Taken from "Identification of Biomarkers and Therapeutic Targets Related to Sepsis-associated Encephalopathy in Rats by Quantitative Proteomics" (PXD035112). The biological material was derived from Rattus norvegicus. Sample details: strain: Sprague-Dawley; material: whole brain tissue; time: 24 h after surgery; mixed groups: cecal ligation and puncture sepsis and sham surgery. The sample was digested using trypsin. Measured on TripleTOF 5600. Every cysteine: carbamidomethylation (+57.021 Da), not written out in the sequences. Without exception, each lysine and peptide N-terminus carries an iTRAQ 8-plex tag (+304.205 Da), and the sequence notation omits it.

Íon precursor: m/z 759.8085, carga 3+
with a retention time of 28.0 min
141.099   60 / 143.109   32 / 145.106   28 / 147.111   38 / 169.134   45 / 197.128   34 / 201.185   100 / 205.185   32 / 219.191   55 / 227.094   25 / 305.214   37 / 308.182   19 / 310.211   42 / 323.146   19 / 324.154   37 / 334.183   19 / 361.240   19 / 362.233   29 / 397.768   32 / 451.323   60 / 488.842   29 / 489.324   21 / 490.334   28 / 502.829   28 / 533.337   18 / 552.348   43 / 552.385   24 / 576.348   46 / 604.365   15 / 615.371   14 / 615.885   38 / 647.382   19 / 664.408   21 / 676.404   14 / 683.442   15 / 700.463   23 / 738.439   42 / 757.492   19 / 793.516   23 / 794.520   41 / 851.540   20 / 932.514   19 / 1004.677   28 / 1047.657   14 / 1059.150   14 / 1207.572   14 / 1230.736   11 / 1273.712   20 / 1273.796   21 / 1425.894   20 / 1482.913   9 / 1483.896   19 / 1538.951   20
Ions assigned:
451.323,y1+ +K
738.439,y3+ +WT
851.540,y4+ +L
1047.657,y6+ +PV
1483.896,y10+
362.233,b1+ +G
794.520,b2+ +K
397.768,b2++
1004.677,b4+ +PL
615.885,b6++ +PE
664.408,b7++ +P
310.211,int PVL
324.154,int PEP
305.214,tag ion
Top candidate: GKPLPEPVLWTK
Certainty: 0.99
Chemical formula: C87[13C]21H177N24[15N]3O25; Calculated monoisotopic mass: 2276.4025 Da; Mass error: +0.5 ppm; Protein: Cell adhesion molecule 2 (Cadm2, Q1WIM2); Precursor neutral mass: 2276.404 Da